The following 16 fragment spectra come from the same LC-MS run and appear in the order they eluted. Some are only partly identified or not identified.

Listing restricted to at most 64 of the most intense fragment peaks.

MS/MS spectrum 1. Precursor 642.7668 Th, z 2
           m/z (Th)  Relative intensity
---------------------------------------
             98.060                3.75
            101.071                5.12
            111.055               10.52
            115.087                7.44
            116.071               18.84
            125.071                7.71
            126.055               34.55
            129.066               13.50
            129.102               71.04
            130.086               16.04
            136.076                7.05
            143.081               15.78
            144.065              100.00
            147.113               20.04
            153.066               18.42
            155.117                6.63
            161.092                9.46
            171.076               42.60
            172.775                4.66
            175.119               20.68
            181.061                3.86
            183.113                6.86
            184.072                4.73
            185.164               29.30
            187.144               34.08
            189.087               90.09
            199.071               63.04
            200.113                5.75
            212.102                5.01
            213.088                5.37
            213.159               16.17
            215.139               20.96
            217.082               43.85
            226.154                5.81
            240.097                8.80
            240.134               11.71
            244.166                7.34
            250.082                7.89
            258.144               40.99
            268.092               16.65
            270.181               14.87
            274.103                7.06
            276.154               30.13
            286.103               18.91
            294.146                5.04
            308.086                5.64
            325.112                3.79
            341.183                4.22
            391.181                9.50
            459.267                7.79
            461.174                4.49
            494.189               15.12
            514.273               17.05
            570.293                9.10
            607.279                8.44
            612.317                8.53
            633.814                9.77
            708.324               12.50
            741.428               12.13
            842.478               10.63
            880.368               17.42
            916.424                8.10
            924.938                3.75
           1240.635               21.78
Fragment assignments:
ion	m/z
y1	147.113
y2	276.154
y3	391.181
y4	494.189
y5	607.279
y6	708.324
y8	880.368
b2	217.082
y1-H2O	129.102
y1-NH3	130.086
y2-H2O	258.144
b2-H2O	199.071
b3-H2O	286.103
a2	189.087
internal-TGD	274.103
Suggested sequence: DTSTGDTLCDEK (prob. 99%)

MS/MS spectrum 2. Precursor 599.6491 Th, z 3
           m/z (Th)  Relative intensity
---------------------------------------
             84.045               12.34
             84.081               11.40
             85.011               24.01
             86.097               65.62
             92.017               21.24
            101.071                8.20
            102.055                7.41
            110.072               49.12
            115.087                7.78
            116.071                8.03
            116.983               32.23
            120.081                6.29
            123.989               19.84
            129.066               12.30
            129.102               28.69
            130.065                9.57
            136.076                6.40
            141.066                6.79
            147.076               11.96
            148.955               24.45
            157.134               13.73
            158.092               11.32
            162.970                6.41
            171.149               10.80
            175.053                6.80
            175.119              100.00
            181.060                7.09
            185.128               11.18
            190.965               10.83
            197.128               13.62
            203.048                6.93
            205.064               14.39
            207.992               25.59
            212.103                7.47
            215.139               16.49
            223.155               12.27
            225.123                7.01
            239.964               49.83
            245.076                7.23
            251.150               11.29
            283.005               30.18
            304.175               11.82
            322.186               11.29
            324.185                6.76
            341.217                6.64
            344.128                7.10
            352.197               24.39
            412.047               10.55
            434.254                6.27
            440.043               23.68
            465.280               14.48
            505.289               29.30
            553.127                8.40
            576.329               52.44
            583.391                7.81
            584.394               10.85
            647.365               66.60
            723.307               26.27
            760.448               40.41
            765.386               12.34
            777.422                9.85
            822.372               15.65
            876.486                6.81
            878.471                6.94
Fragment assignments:
ion	m/z
y1	175.119
y6	723.307
y7	822.372
b2	215.139
b3	352.197
b4	465.280
b7	777.422
b8	876.486
y1-NH3	158.092
b2-H2O	197.128
immonium E-H2O	84.045
immonium L/I	86.097
immonium Q	101.071
immonium E	102.055
immonium H	110.072
Suggested sequence: ITHLPTNVVVSCQTER (prob. 99%)

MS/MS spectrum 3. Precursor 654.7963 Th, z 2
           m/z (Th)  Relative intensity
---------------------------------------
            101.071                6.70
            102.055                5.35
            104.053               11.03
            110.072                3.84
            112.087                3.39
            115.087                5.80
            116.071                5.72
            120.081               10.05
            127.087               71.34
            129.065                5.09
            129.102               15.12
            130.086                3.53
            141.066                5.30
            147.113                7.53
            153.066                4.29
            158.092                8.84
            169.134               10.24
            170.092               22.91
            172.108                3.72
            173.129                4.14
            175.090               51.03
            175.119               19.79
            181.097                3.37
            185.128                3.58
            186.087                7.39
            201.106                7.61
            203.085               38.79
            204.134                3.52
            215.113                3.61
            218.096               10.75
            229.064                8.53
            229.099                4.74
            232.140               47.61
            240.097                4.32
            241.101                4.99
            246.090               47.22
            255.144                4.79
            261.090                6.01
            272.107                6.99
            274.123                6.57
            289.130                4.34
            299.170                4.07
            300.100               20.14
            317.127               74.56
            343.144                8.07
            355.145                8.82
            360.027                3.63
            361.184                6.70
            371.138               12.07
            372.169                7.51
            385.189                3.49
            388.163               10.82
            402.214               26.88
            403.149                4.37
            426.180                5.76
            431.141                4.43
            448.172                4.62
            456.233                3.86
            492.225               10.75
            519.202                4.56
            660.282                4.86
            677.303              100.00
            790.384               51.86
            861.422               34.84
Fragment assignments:
ion	m/z
y1	175.119
y2	232.140
y3	361.184
y4	492.225
y6	677.303
y7	790.384
y8	861.422
b2	203.085
b3	317.127
b4	448.172
b5	519.202
y1-NH3	158.092
y2-NH3	215.113
y6-NH3	660.282
b3-NH3	300.100
b4-NH3	431.141
a2	175.090
a3	289.130
internal-AI	185.128
internal-GQ	186.087
internal-MN-CO	218.096
internal-MN	246.090
internal-ME	261.090
internal-IGQ	299.170
immonium Q	101.071
immonium E	102.055
immonium M	104.053
immonium R-NH3	112.087
Suggested sequence: AMNMAIGQMEGR (prob. 99%)

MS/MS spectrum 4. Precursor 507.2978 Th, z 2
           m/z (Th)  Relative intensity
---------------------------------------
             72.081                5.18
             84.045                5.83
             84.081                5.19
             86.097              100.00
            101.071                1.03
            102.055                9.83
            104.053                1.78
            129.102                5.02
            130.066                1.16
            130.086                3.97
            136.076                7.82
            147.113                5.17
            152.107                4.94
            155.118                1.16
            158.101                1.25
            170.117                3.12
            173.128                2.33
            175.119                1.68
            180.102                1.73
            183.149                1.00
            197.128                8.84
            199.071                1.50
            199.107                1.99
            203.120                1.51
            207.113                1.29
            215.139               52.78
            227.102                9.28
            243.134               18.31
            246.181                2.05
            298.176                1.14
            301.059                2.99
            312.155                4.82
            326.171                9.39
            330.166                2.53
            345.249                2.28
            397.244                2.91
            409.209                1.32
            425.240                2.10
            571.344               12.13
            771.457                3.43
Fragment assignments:
ion	m/z
y1	147.113
y2	246.181
y3	345.249
y5	571.344
y7	771.457
b2	243.134
b3	330.166
y1-H2O	129.102
y1-NH3	130.086
b3-H2O	312.155
b4-H2O	425.240
a2	215.139
internal-PE-CO	199.107
internal-PE	227.102
internal-SLP	298.176
internal-PEV	326.171
immonium V	72.081
immonium E-H2O	84.045
immonium K-NH3	84.081
immonium L/I	86.097
immonium E	102.055
Suggested sequence: LESLPEVVK (prob. 99%)

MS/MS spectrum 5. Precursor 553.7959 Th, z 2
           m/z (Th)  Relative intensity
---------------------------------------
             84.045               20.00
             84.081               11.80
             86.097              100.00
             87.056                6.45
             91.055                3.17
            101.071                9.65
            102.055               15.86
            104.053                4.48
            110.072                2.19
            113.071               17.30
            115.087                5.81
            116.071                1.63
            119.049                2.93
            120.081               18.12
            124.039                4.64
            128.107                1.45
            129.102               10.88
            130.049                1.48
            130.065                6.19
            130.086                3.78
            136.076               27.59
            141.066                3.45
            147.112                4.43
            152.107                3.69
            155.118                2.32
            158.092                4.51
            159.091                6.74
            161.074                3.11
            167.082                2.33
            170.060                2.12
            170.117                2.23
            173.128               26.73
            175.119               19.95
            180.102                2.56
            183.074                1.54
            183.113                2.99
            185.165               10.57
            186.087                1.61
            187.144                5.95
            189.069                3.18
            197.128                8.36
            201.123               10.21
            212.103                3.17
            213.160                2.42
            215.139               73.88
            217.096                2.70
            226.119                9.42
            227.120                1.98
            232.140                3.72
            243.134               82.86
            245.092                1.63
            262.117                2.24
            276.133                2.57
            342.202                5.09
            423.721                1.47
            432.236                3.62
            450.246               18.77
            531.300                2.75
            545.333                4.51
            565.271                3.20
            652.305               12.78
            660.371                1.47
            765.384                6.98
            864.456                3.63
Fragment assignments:
ion	m/z
y1	175.119
y3	450.246
y4	565.271
y5	652.305
y6	765.384
y7	864.456
b2	243.134
b3	342.202
y1-NH3	158.092
y3-H2O	432.236
a2	215.139
internal-LS-CO	173.128
internal-LS-H2O	183.113
internal-VL-CO	185.165
internal-LS	201.123
internal-VL	213.160
internal-FQ	276.133
immonium E-H2O	84.045
immonium L/I	86.097
immonium Q	101.071
immonium E	102.055
immonium F	120.081
Suggested sequence: LEVLSDFQR (prob. 99%)

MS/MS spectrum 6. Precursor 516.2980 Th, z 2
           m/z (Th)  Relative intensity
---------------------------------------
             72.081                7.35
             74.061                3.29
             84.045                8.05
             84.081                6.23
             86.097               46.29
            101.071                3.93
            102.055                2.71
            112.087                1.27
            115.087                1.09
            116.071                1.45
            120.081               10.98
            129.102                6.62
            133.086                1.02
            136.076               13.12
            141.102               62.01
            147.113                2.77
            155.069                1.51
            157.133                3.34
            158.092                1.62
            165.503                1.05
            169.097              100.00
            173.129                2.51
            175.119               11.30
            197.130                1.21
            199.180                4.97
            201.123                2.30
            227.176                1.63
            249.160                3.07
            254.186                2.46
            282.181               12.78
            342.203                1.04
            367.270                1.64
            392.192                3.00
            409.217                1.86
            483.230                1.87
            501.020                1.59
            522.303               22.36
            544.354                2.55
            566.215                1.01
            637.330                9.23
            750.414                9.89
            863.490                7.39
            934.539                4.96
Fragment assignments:
ion	m/z
y1	175.119
y3	409.217
y4	522.303
y5	637.330
y6	750.414
y7	863.490
y8	934.539
b2	169.097
b3	282.181
y1-NH3	158.092
y3-NH3	392.192
a2	141.102
a3	254.186
internal-IL-CO	199.180
internal-IL	227.176
internal-ILD	342.203
immonium L/I	86.097
immonium R-NH3	112.087
immonium Y	136.076
Suggested sequence: PAILDIYAR (prob. 99%)

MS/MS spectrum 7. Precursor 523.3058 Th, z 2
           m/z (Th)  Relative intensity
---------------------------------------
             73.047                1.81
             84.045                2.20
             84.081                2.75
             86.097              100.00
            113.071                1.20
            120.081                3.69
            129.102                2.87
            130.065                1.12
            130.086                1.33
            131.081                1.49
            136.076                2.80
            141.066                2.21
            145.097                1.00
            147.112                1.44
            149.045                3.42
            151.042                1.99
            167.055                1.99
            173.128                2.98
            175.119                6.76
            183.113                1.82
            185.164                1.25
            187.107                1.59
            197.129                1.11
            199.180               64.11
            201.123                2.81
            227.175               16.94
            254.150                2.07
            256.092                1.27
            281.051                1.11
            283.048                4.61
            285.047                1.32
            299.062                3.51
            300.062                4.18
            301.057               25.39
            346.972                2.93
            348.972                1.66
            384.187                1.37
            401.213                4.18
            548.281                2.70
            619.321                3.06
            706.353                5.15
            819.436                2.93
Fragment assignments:
ion	m/z
y1	175.119
y3	401.213
y4	548.281
y5	619.321
y6	706.353
y7	819.436
b2	227.175
y3-NH3	384.187
a2	199.180
internal-LS-CO	173.128
internal-LS-H2O	183.113
internal-LS	201.123
immonium E-H2O	84.045
immonium L/I	86.097
immonium F	120.081
Suggested sequence: LILSAFPER (prob. 99%)

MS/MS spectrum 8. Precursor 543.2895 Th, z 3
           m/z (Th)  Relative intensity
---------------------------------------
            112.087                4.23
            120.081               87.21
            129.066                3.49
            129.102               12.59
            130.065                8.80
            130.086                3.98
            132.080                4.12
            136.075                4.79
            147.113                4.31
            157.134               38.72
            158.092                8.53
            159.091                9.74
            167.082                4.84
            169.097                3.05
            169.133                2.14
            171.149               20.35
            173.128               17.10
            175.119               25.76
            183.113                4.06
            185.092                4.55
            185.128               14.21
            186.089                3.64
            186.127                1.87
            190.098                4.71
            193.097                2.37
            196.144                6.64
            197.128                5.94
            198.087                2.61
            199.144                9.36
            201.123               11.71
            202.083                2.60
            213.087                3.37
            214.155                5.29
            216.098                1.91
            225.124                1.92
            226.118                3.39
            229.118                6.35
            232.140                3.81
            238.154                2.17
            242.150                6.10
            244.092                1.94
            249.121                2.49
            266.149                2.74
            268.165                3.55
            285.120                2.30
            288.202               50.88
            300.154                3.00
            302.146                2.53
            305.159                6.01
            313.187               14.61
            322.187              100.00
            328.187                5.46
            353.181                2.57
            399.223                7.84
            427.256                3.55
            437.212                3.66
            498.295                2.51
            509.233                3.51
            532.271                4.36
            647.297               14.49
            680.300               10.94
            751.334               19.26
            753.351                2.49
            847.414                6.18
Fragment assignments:
ion	m/z
y1	175.119
y2	288.202
y4	532.271
y5	647.297
y7	847.414
b2	199.144
b3	328.187
b4	427.256
b5	498.295
y1-NH3	158.092
a2	171.149
internal-VAP	268.165
internal-EVA	300.154
internal-VEVA	399.223
immonium R-NH3	112.087
Suggested sequence: VVEVAPSVSIDEDLR (prob. 99%)
Another precursor seems to contribute: AIQISNTFANEDFR (3+), giving b2 185.128, b3 313.187, y2 322.187, y3 437.212, y5 680.300, y6 751.334

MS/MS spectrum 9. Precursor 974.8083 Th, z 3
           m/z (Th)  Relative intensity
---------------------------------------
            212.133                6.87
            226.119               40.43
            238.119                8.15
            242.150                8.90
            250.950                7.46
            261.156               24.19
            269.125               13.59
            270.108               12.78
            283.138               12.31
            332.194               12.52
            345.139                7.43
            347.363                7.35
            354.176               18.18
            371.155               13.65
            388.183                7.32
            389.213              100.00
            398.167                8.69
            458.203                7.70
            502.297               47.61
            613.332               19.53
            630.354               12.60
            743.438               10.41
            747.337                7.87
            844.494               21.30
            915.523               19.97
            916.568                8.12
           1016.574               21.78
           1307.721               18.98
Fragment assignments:
ion	m/z
y2	261.156
y3	332.194
y4	389.213
y5	502.297
y6	630.354
y7	743.438
y8	844.494
y9	915.523
y10	1016.574
y6-NH3	613.332
b3-H2O	270.108
b4-H2O	371.155
internal-PAG	226.119
internal-LQ	242.150
internal-PAGG	283.138
internal-TGAD	345.139
internal-PAGGA	354.176
internal-ATTN	388.183
Suggested sequence: DATTNATATGADAPAGGATGSFTATLQIGANK (prob. 90%)

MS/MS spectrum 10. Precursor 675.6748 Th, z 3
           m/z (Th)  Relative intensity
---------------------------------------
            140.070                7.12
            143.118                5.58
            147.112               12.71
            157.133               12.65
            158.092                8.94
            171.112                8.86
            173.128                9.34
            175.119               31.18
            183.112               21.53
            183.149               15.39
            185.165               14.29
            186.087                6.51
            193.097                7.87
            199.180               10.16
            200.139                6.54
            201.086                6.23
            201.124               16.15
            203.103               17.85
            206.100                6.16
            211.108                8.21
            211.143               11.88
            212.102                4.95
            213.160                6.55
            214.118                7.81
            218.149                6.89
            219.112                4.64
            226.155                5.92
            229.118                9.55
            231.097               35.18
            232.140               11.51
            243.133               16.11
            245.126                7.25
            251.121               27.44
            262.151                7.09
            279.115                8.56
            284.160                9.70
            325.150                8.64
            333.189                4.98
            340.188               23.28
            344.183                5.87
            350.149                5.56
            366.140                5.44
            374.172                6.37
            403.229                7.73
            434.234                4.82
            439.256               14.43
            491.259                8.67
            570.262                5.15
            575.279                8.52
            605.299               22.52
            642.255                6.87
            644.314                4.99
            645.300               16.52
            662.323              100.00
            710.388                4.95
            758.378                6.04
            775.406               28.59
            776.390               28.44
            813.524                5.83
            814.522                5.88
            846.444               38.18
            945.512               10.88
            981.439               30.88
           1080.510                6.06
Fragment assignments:
ion	m/z
y1	175.119
y2	262.151
y3	333.189
y4	434.234
y5	491.259
y6	605.299
y7	662.323
y8	775.406
y9	846.444
y10	945.512
b2	279.115
b3	350.149
b5	642.255
b8	981.439
b9	1080.510
y1-NH3	158.092
y2-NH3	245.126
y7-H2O	644.314
y7-NH3	645.300
y8-NH3	758.378
a2	251.121
internal-VA-CO	143.118
internal-VA	171.112
internal-PI-CO	183.149
internal-AE	201.086
internal-EV-CO	201.124
internal-EV-H2O	211.108
internal-PI	211.143
internal-FA	219.112
internal-EV	229.118
internal-IE	243.133
internal-PIE	340.188
internal-PIEV	439.256
Suggested sequence: MFAEYPIEVVAIGNGTASR (prob. 99%)

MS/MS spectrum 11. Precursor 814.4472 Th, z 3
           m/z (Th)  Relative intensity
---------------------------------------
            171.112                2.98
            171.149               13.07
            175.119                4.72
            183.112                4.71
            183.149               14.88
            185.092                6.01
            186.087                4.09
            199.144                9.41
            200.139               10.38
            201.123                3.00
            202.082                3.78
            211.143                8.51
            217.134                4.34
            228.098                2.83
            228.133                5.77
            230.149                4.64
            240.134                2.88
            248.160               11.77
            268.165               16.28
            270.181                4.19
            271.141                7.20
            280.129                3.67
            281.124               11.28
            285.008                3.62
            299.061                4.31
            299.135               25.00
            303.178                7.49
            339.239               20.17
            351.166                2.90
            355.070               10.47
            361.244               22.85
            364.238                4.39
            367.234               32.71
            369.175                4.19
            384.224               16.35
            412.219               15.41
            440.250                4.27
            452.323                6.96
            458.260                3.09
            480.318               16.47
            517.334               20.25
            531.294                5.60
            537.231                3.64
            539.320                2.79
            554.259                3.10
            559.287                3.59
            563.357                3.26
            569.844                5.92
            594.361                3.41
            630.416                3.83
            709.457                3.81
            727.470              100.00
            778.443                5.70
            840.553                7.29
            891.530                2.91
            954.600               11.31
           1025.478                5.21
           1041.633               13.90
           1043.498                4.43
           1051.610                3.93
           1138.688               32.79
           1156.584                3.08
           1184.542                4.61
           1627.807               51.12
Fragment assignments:
ion	m/z
y2	248.160
y3	361.244
y5	517.334
y6	630.416
y7	727.470
y7++	364.238
y8	840.553
y9	954.600
y10	1041.633
y11	1138.688
y11++	569.844
b2	199.144
b11	1043.498
b12	1156.584
y2-H2O	230.149
y7-H2O	709.457
b6-H2O	539.320
a2	171.149
internal-GL	171.112
internal-VT-H2O	183.112
internal-LP-CO	183.149
internal-PS	185.092
internal-GQ	186.087
internal-NL-CO	200.139
internal-VT	201.123
internal-SN	202.082
internal-LP	211.143
internal-NL	228.133
internal-PIG	268.165
internal-IGV	270.181
internal-PSN-H2O	281.124
internal-PSN	299.135
internal-PIGV	367.234
internal-PSNL	412.219
internal-PIGVI	480.318
Suggested sequence: VVTSGLGQEDGIFPSNLPIGVITK (prob. 99%)

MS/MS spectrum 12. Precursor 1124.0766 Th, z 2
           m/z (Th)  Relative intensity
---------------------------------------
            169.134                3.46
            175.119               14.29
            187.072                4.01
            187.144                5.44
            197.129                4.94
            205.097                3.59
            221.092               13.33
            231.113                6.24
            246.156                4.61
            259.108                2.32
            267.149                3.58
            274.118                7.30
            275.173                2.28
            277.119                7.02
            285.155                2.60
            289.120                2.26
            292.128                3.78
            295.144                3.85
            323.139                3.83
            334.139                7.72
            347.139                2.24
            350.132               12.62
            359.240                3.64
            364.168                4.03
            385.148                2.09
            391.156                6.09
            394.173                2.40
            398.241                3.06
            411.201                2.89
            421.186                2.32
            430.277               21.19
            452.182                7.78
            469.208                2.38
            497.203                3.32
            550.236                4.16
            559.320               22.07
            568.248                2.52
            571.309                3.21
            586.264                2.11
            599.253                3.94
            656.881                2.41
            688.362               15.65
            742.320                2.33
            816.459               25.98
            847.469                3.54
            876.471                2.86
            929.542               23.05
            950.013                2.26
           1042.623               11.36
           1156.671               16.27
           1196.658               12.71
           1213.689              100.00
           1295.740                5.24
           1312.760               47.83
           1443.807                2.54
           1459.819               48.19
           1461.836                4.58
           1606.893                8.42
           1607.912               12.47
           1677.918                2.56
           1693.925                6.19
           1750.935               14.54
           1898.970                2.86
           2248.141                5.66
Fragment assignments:
ion	m/z
y1	175.119
y2	246.156
y3	359.240
y4	430.277
y5	559.320
y6	688.362
y7	816.459
y8	929.542
y9	1042.623
y10	1156.671
y11	1213.689
y12	1312.760
y12++	656.881
y13	1459.819
y14	1606.893
y15	1693.925
y15++	847.469
y16	1750.935
b2	221.092
b3	350.132
b4	497.203
y11-NH3	1196.658
y12-NH3	1295.740
a4	469.208
internal-GE	187.072
internal-FG	205.097
internal-EF-H2O	259.108
internal-FF-CO	267.149
internal-FGS-H2O	274.118
internal-EF	277.119
internal-GNL	285.155
internal-FGS	292.128
internal-FF	295.144
internal-GEF	334.139
internal-GNLL	398.241
Suggested sequence: YGEFGSFFVGNLLKEEAIAR (prob. 99%)

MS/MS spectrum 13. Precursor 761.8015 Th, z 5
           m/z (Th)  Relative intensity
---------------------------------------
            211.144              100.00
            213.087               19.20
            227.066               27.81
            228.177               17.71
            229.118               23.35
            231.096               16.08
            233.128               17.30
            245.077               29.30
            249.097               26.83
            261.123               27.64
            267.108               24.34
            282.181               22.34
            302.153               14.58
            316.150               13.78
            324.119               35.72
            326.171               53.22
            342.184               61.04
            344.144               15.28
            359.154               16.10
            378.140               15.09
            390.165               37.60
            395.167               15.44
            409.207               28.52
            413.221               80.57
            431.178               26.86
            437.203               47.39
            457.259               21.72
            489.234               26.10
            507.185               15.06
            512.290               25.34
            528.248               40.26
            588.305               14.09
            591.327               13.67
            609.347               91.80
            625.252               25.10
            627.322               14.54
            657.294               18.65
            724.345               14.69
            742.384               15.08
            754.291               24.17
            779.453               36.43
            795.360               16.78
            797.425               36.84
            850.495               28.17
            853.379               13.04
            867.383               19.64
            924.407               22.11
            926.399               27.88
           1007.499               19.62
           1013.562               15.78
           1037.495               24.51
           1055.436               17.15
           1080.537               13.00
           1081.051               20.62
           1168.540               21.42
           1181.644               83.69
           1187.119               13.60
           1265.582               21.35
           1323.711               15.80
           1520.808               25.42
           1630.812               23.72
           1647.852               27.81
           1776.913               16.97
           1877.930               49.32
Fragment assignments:
ion	m/z
y3	413.221
y4	512.290
y5	609.347
y7	779.453
y8	850.495
y9	1013.562
y11	1181.644
y11++	591.327
y13	1323.711
internal-PYE	390.165
internal-PYEV	489.234
internal-PYEVV	588.305
Suggested sequence: GAEEAEVLATQGIPYEVVPGITSGIAAPAYAGIPVTHR (prob. 60%)

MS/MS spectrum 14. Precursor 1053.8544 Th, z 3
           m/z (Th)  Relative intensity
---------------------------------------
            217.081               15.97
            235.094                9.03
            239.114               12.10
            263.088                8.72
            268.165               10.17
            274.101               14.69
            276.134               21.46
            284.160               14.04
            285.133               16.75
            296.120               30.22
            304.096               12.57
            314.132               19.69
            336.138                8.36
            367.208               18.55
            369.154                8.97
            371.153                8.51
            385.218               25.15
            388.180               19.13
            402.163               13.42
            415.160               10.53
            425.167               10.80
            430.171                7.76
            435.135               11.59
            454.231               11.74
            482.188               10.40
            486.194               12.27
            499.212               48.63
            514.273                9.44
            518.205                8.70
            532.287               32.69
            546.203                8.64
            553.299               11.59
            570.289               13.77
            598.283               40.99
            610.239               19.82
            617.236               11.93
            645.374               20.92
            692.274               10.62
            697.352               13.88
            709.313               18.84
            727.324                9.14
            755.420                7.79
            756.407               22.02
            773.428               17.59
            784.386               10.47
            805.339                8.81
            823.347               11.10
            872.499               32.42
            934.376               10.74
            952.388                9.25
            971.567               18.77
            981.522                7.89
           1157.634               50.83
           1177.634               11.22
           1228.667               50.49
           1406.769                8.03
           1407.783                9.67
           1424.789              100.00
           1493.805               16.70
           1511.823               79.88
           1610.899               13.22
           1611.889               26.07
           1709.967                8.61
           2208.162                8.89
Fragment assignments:
ion	m/z
y3	385.218
y4	532.287
y5	645.374
y6	773.428
y7	872.499
y8	971.567
y10	1157.634
y11	1228.667
y13	1424.789
y14	1511.823
y14++	756.407
y15	1610.899
y16	1709.967
y21	2208.162
b2	263.088
b4	435.135
b8	823.347
b9	952.388
y3-H2O	367.208
y4-H2O	514.273
y6-H2O	755.420
y13-H2O	1406.769
y14-H2O	1493.805
b8-H2O	805.339
b9-H2O	934.376
a2	235.094
internal-SE	217.081
internal-HT	239.114
internal-PVA	268.165
internal-SEG	274.101
internal-GFA	276.134
internal-VSP	284.160
internal-FH	285.133
internal-MGD	304.096
internal-EPS	314.132
internal-PSEG	371.153
internal-SEGQ	402.163
internal-PVAGE	454.231
internal-PSEGQ	499.212
internal-PVAGEV	553.299
internal-PSEGQV	598.283
y13-H2O isotope	1407.783
Suggested sequence: MMGDGFAIEPSEGQVVSPVAGEVVQLFHTK (prob. 99%)

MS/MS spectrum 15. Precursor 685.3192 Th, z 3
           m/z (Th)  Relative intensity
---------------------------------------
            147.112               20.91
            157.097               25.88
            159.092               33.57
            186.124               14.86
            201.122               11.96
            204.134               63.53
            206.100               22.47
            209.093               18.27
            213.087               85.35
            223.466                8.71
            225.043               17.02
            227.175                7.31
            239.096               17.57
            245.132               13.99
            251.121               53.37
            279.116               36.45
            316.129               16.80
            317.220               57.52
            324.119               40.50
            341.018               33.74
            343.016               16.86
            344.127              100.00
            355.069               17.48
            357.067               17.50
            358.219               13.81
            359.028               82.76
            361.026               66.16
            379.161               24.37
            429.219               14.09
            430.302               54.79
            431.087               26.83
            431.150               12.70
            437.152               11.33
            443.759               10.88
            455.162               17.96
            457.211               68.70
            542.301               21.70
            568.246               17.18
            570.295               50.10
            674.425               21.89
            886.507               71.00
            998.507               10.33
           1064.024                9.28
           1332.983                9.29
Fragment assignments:
ion	m/z
y1	147.112
y2	204.134
y3	317.220
y4	430.302
y6	674.425
y8	886.507
y8++	443.759
b2	279.116
y2-H2O	186.124
a2	251.121
internal-PDM	344.127
internal-FACD	437.152
internal-PDML	457.211
internal-PDMLI	570.295
immonium W	159.092
Suggested sequence: MFACDWEGVEPDMLILGK (prob. 90%)

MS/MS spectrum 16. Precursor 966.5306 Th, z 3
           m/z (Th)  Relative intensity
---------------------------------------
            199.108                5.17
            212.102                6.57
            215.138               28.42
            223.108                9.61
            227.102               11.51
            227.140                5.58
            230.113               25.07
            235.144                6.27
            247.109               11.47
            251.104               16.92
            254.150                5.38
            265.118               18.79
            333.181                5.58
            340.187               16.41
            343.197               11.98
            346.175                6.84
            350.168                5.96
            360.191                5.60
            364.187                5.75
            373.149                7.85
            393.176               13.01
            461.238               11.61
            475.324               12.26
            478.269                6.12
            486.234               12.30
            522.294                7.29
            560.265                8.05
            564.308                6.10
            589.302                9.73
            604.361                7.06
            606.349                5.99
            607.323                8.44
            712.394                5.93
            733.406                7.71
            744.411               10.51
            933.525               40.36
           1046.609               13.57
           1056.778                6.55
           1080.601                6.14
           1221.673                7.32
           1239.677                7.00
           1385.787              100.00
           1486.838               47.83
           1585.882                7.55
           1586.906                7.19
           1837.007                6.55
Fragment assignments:
ion	m/z
y4	475.324
y5	604.361
y6	733.406
y8	933.525
y9	1046.609
y12	1385.787
y13	1486.838
b2	215.138
y20-H2O++	1080.601
b3-H2O	360.191
b4-H2O	461.238
b5-H2O	589.302
internal-TP	199.108
internal-TQ-H2O	212.102
internal-SY-CO	223.108
internal-PE	227.102
internal-TQ	230.113
internal-YT-H2O	247.109
internal-SY	251.104
internal-YT	265.118
internal-PEI	340.187
internal-TQI	343.197
internal-LSY-H2O	346.175
internal-SYV	350.168
internal-LSY	364.187
internal-YTQ	393.176
Suggested sequence: TLYTQIASALSYVTPEILSIEESKIK (prob. 90%)

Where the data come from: The analysed material came from Priestia megaterium NBRC 15308 = ATCC 14581. The study examines the expression of two isoleucyl-tRNA synthetase genes (ileS1, constitutive; ileS2, stress-induced and conferring mupirocin resistance) in Priestia megaterium. Cells were grown under control conditions and with mupirocin, and their proteomes were analysed. Proteolysis: trypsin. Instrument of acquisition: Q Exactive.